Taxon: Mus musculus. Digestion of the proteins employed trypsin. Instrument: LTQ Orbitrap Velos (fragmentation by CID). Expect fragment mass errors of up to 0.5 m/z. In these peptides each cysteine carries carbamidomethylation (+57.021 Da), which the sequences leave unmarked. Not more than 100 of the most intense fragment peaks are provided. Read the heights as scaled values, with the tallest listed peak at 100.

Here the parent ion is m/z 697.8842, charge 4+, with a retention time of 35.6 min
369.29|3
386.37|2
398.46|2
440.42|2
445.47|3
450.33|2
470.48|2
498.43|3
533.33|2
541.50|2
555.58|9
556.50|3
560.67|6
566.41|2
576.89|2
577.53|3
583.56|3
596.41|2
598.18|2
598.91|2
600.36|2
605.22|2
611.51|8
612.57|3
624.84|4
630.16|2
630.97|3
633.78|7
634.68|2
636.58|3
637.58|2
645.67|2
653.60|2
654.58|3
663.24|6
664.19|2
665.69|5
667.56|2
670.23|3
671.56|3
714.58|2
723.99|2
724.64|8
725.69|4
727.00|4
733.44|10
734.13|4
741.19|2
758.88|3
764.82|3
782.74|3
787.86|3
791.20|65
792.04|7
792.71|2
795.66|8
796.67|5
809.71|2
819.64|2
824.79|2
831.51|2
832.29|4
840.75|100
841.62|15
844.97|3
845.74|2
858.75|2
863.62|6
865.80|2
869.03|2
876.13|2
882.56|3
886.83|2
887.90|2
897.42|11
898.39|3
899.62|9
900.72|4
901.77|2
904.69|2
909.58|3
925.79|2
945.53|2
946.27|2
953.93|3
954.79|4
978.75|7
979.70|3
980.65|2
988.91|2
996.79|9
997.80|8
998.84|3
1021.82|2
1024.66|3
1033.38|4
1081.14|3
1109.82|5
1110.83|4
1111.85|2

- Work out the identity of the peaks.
  y3	445.47
b5	498.43
b11^2	555.58
b6	611.51
b6 iso1	612.57
b7	724.64
b7 iso1	725.69
y12^2	733.44
y13^2	791.20
b8	795.66
y14^2	840.75
y15^2	897.42
y7	899.62
y7 iso1	900.72
b10-18	978.75
b10	996.79
b11	1109.82
b11 iso1	1110.83

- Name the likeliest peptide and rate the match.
  LAALELLASNIVDAQNSR(+10.01)PIEDLFR(+10.01)
Reliability: 99%

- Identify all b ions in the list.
  b5, b6, b7, b8, b10 and b11.